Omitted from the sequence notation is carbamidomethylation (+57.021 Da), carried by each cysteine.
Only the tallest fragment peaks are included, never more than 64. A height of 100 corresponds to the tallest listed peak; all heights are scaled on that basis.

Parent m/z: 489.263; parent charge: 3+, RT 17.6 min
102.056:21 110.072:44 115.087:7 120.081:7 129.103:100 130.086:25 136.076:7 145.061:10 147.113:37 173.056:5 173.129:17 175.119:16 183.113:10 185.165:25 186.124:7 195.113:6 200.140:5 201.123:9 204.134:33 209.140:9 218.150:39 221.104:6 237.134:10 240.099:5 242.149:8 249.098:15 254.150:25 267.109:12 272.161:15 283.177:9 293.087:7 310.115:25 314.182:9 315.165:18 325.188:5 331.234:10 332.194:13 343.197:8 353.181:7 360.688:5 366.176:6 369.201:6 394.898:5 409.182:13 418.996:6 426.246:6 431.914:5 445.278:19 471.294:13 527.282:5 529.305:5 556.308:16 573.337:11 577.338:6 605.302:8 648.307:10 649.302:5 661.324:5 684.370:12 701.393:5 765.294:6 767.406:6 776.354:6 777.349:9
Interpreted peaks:
Imm-E	102.056
Imm-H	110.072
y1-H2O	129.103
y1-NH3	130.086
a1	145.061
y1	147.113
b1	173.056
y2-H2O	186.124
y2	204.134
b2	310.115
y3-H2O	314.182
y3-NH3	315.165
y3	332.194
b3	409.182
y11+++	431.914
y4	445.278
y9++	529.305
y5-NH3	556.308
y5	573.337
b5-H2O	648.307
b5-NH3	649.302
y6-NH3	684.370
y6	701.393
Suggested sequence: [Carbamyl]-EHVKEVQQLQGK (99%)
Mods: carbamylation on the N-terminus
Elemental formula: C62H104N20O21
Species: Homo sapiens

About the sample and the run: The sample derives from Homo sapiens. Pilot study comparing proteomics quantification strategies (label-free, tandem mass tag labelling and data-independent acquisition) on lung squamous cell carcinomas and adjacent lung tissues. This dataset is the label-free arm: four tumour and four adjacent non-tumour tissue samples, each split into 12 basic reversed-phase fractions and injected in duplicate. Sample details: material: lung tissue; clinical group: lung squamous cell carcinoma tumor; method: label-free LC-MS/MS, Q Exactive, basic reversed-phase fractionation; fraction: bRPLC fraction 04. The sample was digested using trypsin. Fragmentation type: HCD.